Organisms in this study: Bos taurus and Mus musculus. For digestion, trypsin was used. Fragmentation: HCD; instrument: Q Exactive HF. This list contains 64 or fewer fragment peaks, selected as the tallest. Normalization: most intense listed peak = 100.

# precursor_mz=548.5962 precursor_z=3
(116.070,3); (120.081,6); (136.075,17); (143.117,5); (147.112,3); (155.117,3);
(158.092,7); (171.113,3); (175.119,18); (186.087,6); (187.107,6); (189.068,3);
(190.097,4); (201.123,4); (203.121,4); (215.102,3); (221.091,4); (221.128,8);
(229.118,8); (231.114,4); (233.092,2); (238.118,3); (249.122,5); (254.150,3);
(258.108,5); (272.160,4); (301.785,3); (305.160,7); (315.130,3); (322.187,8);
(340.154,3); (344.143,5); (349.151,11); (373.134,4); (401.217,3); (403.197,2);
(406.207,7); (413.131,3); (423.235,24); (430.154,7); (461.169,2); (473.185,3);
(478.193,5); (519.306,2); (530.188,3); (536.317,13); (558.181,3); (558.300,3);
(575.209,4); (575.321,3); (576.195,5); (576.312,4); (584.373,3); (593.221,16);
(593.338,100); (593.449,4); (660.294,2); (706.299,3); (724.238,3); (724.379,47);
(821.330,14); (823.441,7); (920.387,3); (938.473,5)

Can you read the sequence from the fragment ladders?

The precursor sits at m/z 548.5962 with charge 3+, so the neutral mass is 1642.767 Da.

y ions read from the C-terminal end; the starting point is water plus a proton (19.018):
y1 175.119: +156.101 = R
y2 322.187: +147.068 = F
y3 423.235: +101.048 = T
y4 536.317: +113.082 = L/I
y5 593.338: +57.021 = G
y6 724.379: +131.041 = M
y7 823.441: +99.062 = V
y8 938.473: +115.032 = D
The gap from the last y ion to the whole peptide (MH+) is 705.30, which corresponds to a gap, not read here

b-ion series, N-terminus onward, starting at 1.007 (a proton):
b2 221.091: +220.084 = a gap that fits G + Y (order open)
b3 349.151: +128.060 = Q
b4 478.193: +129.042 = E
b5 593.221: +115.028 = D
b6 706.299: +113.078 = L/I
b7 821.330: +115.031 = D
b8 920.387: +99.057 = V

That gives [220.084 Da]QEDLDVMGLTFR; these steps do not settle the rest. L = Leu or Ile.

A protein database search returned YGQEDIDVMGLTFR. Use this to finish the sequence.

- YG: calculated 220.085, observed 220.084
Its calculated mass is 1642.766 Da, and the precursor gives 1642.767.

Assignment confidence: 99%
Fragment assignments: 175.119 = y1 +R | 322.187 = y2 +F | 423.235 = y3 +T | 536.317 = y4 +L | 593.338 = y5 +G | 724.379 = y6 +M | 823.441 = y7 +V | 938.473 = y8 +D | 221.091 = b2 +YG | 349.151 = b3 +Q | 478.193 = b4 +E | 593.221 = b5 +D | 706.299 = b6 +I | 821.330 = b7 +D | 920.387 = b8 +V | 158.092 = y1-NH3 | 305.160 = y2-NH3 | 406.207 = y3-NH3 | 575.321 = y5-H2O | 576.312 = y5-NH3 | 461.169 = b4-NH3 | 575.209 = b5-H2O | 576.195 = b5-NH3 | 143.117 = int. GL-CO | 171.113 = int. GL | 186.087 = int. GQ | 187.107 = int. DV-CO | 189.068 = int. MG | 201.123 = int. DI-CO | 203.121 = int. VM-CO | 215.102 = int. DV | 221.128 = int. TF-CO | 229.118 = int. DI | 231.114 = int. VM | 249.122 = int. TF | 254.150 = int. GLT-H2O | 258.108 = int. QE | 272.160 = int. GLT | 315.130 = int. GQE | 344.143 = int. DID | 373.134 = int. QED | 403.197 = int. MGLT | 430.154 = int. GQED | 473.185 = int. EDID | 120.081 = immonium F | 136.075 = immonium Y